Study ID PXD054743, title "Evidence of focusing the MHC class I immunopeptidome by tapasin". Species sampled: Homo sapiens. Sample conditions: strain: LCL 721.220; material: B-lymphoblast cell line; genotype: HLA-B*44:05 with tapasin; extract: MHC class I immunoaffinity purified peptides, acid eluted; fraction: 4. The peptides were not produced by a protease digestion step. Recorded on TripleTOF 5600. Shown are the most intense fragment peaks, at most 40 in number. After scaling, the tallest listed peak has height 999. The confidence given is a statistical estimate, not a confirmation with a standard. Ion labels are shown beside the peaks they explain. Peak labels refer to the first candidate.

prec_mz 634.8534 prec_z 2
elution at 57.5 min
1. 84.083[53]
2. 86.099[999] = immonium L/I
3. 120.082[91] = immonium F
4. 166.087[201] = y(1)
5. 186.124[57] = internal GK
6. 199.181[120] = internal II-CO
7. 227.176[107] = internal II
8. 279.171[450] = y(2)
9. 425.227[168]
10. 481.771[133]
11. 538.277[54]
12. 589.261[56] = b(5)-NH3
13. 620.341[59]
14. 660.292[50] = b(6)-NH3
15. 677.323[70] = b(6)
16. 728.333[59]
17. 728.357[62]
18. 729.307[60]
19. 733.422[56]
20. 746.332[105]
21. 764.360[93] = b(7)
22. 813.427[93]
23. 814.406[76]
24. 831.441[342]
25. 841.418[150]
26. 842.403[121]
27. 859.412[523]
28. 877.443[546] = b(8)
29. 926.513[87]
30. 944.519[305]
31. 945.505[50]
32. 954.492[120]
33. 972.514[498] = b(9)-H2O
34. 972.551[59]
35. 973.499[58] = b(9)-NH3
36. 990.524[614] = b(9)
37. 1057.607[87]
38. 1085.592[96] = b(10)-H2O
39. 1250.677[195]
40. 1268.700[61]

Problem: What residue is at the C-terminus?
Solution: The residue is phenylalanine (F).

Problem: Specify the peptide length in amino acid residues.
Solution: 11 residues long.

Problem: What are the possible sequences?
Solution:
#1 QEGKYASIILF (confidence 0.99)

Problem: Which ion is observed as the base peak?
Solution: What appears at m/z 86.099 is immonium L/I, namely the immonium ion of leucine or isoleucine.

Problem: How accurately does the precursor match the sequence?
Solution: Calculated m/z: 634.8479; error: +8.7 ppm.

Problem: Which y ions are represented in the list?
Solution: y1 and y2.